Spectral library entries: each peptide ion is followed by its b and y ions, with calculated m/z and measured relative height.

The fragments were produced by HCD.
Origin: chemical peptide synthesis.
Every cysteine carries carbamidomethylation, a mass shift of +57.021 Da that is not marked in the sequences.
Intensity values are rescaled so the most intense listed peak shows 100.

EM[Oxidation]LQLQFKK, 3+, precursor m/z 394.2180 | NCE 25
147.113	11	y1
211.642	2	y3^2+
275.208	6	y2
275.671	5	y4^2+
277.085	4	b2
332.213	29	y5^2+
390.169	2	b3
396.242	25	y6^2+
422.276	24	y3
452.784	100	y7^2+
518.228	4	b4
526.302	7	y8^2+
550.335	12	y4
631.312	1	b5
663.419	23	y5
791.477	5	y6
904.561	1	y7

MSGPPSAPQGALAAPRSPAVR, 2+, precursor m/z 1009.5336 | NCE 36
175.119	100	y1
276.101	17	b3
373.154	11	b4
442.277	31	y4
529.309	26	y5
557.239	8	b6
583.344	12	y12^2+
628.276	21	b7
695.899	50	y14^2+
731.418	21	y15^2+
782.463	20	y7
823.460	14	y17^2+
853.500	8	y8
871.987	51	y18^2+
900.497	48	y19^2+
944.013	26	y20^2+
1037.621	7	y10
1094.530	6	b12
1293.739	6	y13
1390.791	41	y14
1461.828	6	y15
1489.758	13	b16
1645.913	9	y17
1744.880	6	b19
1843.948	18	b20

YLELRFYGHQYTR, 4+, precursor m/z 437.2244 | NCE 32
175.119	17	y1
276.167	11	y2
277.155	4	b2
284.148	3	y4^2+
352.677	25	y5^2+
381.188	7	y6^2+
409.872	3	y9^3+
439.230	63	y3
447.567	32	y10^3+
462.720	3	y7^2+
490.581	62	y11^3+
490.910	57	b11^3+
528.276	90	y12^3+
536.254	3	y8^2+
567.289	100	y4
614.305	3	y9^2+
670.847	26	y10^2+
704.347	7	y5
735.368	35	y11^2+
735.862	20	b11^2+
761.369	12	y6
822.451	4	b6

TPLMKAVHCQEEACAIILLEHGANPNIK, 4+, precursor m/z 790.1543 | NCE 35
147.113	68	y1
199.108	60	b2
260.197	33	y2
312.192	61	b3
374.240	10	y3
425.730	68	y8^2+
439.749	7	b8^2+
443.232	20	b4
471.293	87	y4
490.251	21	y9^2+
519.765	16	b9^2+
546.793	14	y10^2+
583.794	14	b10^2+
585.336	24	y5
603.336	20	y11^2+
642.364	12	b6
648.315	32	b11^2+
656.373	22	y6
659.878	9	y12^2+
712.837	25	b12^2+
713.394	100	y7
741.433	12	b7
748.355	37	b13^2+
828.371	33	b14^2+
850.453	96	y8
863.889	98	b15^2+
867.472	13	y16^2+
878.492	18	b8
920.431	55	b16^2+
949.475	17	y25^3+
976.973	14	b17^2+
979.496	54	y9
996.515	15	y18^2+
1060.544	13	y19^2+
1092.580	57	y10
1205.664	40	y11
1318.748	31	y12
1431.832	12	y13

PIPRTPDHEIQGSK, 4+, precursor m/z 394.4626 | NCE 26
147.113	9	y1
211.144	14	b2
234.145	4	y2
266.658	1	y5^2+
291.166	12	y3
305.500	3	b8^3+
348.514	4	b9^3+
386.208	1	b10^3+
389.216	2	b7^2+
399.709	8	y7^2+
419.225	10	y4
423.218	1	y11^3+
447.902	1	b12^3+
455.569	100	y12^3+
457.746	11	b8^2+
493.263	15	y13^3+
505.749	2	y9^2+
522.267	16	b9^2+
532.309	15	y5
556.273	1	y10^2+
578.809	4	b10^2+
634.323	1	y11^2+
661.352	12	y6
682.849	4	y12^2+
777.425	6	b7
798.410	1	y7

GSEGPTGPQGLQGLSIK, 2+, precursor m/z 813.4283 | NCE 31
145.061	7	b2
147.113	25	y1
260.197	11	y2
274.103	6	b3
331.125	6	b4
347.229	40	y3
428.178	2	b5
460.313	5	y4
517.334	37	y5
520.809	23	y10^2+
529.225	6	b6
549.319	12	y11^2+
586.247	7	b7
599.843	5	y12^2+
645.393	26	y6
648.370	58	y13^2+
676.880	45	y14^2+
741.402	5	y15^2+
758.477	9	y7
811.358	3	b9
815.499	53	y8
943.557	7	y9
981.464	3	b11
1040.610	100	y10
1097.631	89	y11
1109.522	3	b12
1198.679	26	y12
1279.628	2	b14
1295.732	28	y13
1352.753	12	y14

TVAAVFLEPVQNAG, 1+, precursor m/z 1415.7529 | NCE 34
147.076	7	y2
201.123	25	b2
261.119	10	y3
272.160	48	b3
343.198	87	b4
442.266	38	b5
585.299	100	y6
589.334	18	b6
702.419	7	b7
831.461	5	b8

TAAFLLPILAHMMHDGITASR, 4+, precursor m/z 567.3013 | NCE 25
173.092	45	b2
244.129	20	b3
391.198	5	b4
419.194	1	y11^3+
428.717	1	y8^2+
434.236	3	y4
442.873	1	y12^3+
480.568	1	y13^3+
504.282	3	b5
550.613	60	y15^3+
559.758	1	y10^2+
588.308	34	y16^3+
604.341	3	y6
617.366	2	b6
626.003	23	y17^3+
628.287	5	y11^2+
663.806	6	y12^2+
675.025	19	y18^3+
698.704	28	y19^3+
719.368	2	y7
720.348	10	y13^2+
722.383	2	y20^3+
776.890	4	y14^2+
825.416	100	y15^2+
881.958	16	y16^2+
938.500	9	y17^2+
987.468	1	y9

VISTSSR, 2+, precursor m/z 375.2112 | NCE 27
175.119	5	y1
213.160	10	b2
325.677	1	y6^2+
349.183	4	y3
450.231	6	y4
537.263	100	y5
650.347	11	y6